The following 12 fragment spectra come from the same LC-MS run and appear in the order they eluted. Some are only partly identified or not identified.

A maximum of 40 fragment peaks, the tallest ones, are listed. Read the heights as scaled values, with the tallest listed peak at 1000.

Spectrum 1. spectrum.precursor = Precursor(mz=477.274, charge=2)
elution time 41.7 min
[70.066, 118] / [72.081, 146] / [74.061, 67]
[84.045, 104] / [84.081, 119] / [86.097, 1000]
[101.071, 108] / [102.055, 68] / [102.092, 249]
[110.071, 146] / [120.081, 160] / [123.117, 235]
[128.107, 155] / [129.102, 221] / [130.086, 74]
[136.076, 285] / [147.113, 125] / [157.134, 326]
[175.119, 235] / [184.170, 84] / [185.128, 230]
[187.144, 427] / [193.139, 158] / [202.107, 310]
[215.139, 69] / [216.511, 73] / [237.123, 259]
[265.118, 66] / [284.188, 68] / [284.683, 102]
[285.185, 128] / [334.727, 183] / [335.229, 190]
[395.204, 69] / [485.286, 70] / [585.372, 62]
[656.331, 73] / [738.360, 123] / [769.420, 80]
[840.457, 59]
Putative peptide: IAIQH(ox)LDK
P(correct): 0.70
Peak annotations: imm Q-NH3 84.045, imm K-NH3 84.081, imm L/I 86.097, imm Q 101.071, imm H 110.071, y1-H2O 129.102, y1-NH3 130.086, y1 147.113, a2 157.134, b2 185.128, IQH(ox) internal 395.204, y5 656.331, y6 769.420, y7 840.457

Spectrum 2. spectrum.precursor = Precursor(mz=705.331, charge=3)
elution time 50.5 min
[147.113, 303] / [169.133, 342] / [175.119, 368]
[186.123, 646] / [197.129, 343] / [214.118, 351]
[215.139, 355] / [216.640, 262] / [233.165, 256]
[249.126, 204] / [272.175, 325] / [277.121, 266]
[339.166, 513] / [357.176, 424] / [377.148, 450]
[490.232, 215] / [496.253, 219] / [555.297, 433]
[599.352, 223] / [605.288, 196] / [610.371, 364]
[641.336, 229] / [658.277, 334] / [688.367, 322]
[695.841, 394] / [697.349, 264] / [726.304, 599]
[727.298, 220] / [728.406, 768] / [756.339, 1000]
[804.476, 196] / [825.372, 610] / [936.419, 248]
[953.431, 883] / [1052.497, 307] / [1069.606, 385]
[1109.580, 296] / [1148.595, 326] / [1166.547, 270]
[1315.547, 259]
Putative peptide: NVM(diox)LLPVGSADDGAHSQNEK
P(correct): 0.40
Peak annotations: y1 147.113, a2 186.123, b2 214.118, b3 377.148, b4 490.232, y5 605.288, y13²⁺ 658.277, y15²⁺ 756.339, y13 1315.547

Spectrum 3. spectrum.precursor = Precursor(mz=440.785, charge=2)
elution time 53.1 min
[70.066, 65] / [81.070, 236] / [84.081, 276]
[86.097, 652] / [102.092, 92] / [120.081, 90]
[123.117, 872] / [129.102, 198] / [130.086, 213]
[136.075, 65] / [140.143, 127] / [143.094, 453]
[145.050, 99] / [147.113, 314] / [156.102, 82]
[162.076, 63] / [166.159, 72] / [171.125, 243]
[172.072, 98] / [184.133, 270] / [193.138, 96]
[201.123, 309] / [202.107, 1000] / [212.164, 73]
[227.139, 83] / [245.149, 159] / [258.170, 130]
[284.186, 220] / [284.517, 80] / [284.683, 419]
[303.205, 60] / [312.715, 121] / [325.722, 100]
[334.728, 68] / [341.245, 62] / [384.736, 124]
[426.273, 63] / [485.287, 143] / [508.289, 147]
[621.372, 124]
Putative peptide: (+26)-RLPDLIK
P(correct): 0.40
Peak annotations: imm P 70.066, imm K-NH3 84.081, imm L/I 86.097, y1-H2O 129.102, y1-NH3 130.086, y1 147.113, b4 508.289, b5 621.372

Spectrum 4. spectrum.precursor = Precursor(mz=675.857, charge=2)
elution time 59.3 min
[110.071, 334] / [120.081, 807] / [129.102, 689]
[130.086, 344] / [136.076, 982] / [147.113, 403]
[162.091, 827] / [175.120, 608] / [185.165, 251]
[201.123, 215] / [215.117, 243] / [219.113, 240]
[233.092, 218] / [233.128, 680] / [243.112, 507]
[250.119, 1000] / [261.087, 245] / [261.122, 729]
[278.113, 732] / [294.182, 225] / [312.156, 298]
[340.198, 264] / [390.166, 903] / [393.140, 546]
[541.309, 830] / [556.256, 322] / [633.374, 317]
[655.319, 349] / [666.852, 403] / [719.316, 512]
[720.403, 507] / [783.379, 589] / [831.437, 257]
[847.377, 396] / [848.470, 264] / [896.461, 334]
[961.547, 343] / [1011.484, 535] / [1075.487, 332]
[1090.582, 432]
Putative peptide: (ac)-FAELQSPNKFK
P(correct): 0.80
Peak annotations: imm F 120.081, y1-H2O 129.102, y1-NH3 130.086, y1 147.113, a1 162.091, a2 233.128, b2-H2O 243.112, b2 261.122, y2 294.182, PNK internal 340.198, b3 390.166, y5 633.374, prec-H2O²⁺ 666.852, y6 720.403, y7-NH3 831.437, y7 848.470, y8 961.547, y9 1090.582

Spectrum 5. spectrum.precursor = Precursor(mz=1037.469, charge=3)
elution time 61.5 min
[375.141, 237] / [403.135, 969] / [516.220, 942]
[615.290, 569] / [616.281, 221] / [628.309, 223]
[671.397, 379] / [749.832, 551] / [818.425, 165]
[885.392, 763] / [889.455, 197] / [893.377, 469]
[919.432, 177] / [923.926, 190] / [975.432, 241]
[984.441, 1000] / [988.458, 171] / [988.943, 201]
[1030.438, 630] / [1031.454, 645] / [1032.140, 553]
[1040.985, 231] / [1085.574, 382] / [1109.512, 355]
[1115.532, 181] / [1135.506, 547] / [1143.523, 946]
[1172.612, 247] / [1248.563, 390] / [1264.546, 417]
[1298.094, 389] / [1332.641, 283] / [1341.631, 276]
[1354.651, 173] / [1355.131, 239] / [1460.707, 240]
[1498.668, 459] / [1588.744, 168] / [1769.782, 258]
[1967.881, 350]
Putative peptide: EGGHIVYDHLPTPSSPHESENEEC(cam)VRI with a sodium ion in place of a proton (+21.982 Da) (unlocalised)
P(correct): 0.40
Peak annotations: a4 375.141, b4 403.135, b5 516.220, b6 615.290, y12²⁺ 749.832, y15²⁺ 885.392, b8 893.377, y7 919.432, b17²⁺ 923.926, y17-H2O²⁺ 975.432, y17²⁺ 984.441, b18²⁺ 988.458, b9 1030.438, prec-H2O³⁺ 1031.454, y18²⁺ 1040.985, y19²⁺ 1109.512, a10 1115.532, y9 1135.506, b10 1143.523, y21²⁺ 1248.563, y10 1264.546, y22²⁺ 1298.094, b12 1341.631, y23²⁺ 1354.651, y12 1498.668, y15 1769.782, y17 1967.881

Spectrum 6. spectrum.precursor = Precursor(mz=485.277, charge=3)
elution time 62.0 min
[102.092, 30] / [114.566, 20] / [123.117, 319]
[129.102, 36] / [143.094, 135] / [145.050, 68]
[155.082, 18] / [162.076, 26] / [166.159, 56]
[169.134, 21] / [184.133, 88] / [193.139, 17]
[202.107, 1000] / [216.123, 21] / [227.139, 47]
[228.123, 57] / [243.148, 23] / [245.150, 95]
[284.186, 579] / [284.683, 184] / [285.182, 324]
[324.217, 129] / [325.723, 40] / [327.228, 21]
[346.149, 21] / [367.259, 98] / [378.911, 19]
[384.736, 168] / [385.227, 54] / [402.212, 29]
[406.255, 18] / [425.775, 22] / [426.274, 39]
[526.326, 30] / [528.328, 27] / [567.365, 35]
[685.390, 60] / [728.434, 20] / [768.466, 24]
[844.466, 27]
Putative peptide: no reliable match

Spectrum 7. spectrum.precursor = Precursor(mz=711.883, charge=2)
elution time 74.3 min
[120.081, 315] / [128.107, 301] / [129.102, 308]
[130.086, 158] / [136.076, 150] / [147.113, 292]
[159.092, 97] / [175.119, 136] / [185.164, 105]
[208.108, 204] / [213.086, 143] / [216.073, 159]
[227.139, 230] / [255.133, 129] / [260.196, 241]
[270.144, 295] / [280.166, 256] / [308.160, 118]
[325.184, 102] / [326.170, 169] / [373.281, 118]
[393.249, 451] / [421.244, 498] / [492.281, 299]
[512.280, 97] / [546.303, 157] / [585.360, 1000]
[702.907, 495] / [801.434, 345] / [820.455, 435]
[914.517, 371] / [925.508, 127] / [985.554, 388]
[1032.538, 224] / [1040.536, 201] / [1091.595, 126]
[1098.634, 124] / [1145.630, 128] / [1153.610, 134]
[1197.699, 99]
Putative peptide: (ac)-LNLDTLAQHLDK
P(correct): 0.35
Peak annotations: a1 128.107, y1-H2O 129.102, y1-NH3 130.086, y1 147.113, b2 270.144, y4 512.280, y8 925.508, y9 1040.536, y10 1153.610

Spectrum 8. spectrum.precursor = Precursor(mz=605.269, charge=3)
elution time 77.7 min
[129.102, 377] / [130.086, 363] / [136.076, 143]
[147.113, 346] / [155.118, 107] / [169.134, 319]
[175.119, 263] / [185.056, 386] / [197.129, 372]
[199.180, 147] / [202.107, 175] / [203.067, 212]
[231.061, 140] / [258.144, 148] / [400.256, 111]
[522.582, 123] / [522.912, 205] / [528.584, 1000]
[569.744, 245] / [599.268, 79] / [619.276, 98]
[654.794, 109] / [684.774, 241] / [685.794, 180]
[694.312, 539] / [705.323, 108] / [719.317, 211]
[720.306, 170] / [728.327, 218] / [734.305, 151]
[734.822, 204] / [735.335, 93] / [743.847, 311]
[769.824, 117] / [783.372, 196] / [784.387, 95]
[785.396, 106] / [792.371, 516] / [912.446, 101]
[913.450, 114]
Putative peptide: DDPVTNLNNAFEVAEK, carrying a calcium ion in place of two protons (+37.947 Da) at an undetermined site
P(correct): 0.40
Peak annotations: y1-H2O 129.102, y1-NH3 130.086, y1 147.113, a2 203.067, b2 231.061, y2-H2O 258.144, y14³⁺ 528.584, prec-H2O³⁺ 599.268, y12-NH3²⁺ 685.794, y12²⁺ 694.312, y13-NH3²⁺ 735.335, y13²⁺ 743.847, y14-H2O²⁺ 783.372, y14²⁺ 792.371

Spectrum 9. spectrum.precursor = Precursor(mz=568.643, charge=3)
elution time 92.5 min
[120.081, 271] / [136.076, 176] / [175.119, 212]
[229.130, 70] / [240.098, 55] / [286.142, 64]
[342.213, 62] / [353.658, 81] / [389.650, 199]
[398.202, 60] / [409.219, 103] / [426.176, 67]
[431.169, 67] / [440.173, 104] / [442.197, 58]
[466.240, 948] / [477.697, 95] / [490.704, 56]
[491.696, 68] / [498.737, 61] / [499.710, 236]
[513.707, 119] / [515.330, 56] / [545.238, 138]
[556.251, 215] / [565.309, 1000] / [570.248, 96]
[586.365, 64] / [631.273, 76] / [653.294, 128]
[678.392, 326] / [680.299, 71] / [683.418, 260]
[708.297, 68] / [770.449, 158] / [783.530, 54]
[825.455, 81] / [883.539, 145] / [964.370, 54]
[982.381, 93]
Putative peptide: (ac)-INAGM(ox)YILSPAVLQR
P(correct): 0.85
Peak annotations: imm Y 136.076, y1 175.119, y6²⁺ 342.213, b4 398.202, y4 515.330, b5 545.238, y5 586.365, y6 683.418, b6 708.297, y7 770.449, y8 883.539

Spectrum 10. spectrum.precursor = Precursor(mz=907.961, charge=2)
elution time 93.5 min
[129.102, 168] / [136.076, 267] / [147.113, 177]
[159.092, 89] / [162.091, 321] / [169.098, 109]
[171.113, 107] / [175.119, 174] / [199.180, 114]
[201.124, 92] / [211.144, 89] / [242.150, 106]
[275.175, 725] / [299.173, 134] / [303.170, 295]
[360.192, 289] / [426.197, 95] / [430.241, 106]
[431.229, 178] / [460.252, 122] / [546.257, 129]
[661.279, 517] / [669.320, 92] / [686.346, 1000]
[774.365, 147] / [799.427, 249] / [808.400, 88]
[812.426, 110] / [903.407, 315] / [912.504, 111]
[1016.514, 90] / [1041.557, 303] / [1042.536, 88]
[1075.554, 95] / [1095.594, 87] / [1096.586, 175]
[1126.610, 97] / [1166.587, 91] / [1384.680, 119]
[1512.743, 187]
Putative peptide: (+26)-IYGADDIELLPEAQNK
P(correct): 0.90
Peak annotations: y1-H2O 129.102, imm Y 136.076, y1 147.113, LP internal 211.144, a2 275.175, b2 303.170, b3 360.192, PEAQ internal 426.197, b4 431.229, y4 460.252, b5 546.257, b6 661.279, y6-NH3 669.320, y6 686.346, b7 774.365, y7 799.427, b8 903.407, y8 912.504, y9 1041.557, y12 1384.680, y14 1512.743

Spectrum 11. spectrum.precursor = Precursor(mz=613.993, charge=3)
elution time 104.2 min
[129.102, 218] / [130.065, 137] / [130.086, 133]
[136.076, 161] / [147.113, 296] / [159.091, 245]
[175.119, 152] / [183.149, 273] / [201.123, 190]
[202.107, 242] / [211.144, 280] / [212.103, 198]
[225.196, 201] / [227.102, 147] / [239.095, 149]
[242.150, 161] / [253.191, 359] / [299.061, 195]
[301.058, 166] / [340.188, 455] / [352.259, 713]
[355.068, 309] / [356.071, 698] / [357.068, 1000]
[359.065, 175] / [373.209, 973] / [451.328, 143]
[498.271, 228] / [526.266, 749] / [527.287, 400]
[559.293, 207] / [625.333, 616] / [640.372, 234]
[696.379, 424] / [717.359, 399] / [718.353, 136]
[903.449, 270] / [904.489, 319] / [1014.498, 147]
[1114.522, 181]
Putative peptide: (+26)-LAEWVAIQSVSAWPEK
P(correct): 0.90
Peak annotations: y1-H2O 129.102, y1-NH3 130.086, y1 147.113, imm W 159.091, a2 183.149, b2 211.144, PE internal 227.102, IQ internal 242.150, b3 340.188, y3 373.209, a4 498.271, b4 526.266, y4 559.293, b5 625.333, b6 696.379, y6 717.359, y8 903.449, y9-NH3 1014.498

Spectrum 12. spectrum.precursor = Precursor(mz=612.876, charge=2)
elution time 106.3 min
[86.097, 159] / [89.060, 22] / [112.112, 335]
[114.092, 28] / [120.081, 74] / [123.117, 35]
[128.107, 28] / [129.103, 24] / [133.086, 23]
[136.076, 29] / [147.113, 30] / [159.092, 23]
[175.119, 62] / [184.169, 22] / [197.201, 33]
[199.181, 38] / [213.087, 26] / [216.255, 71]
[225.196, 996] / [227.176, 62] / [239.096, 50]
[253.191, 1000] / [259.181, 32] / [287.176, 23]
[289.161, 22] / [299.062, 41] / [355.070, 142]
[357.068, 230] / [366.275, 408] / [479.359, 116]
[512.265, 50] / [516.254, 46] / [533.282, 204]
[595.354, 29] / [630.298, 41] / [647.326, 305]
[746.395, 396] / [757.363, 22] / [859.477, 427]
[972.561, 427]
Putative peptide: (+26)-LLILVNPFGGR
P(correct): 0.85
Peak annotations: imm L/I 86.097, a1 112.112, imm F 120.081, y1 175.119, LI-CO internal 199.181, a2 225.196, LI internal 227.176, b2 253.191, y3 289.161, b3 366.275, b4 479.359, y5-NH3 516.254, y5 533.282, y6-NH3 630.298, y6 647.326, y7 746.395, y8 859.477, y9 972.561

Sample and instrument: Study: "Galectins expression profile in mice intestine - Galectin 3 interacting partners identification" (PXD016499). Sample species: Mus musculus. Sample details: strain: C57BL/6; material: jejunum enterocytes. The digestion used trypsin. Note that fragmentation was by HCD.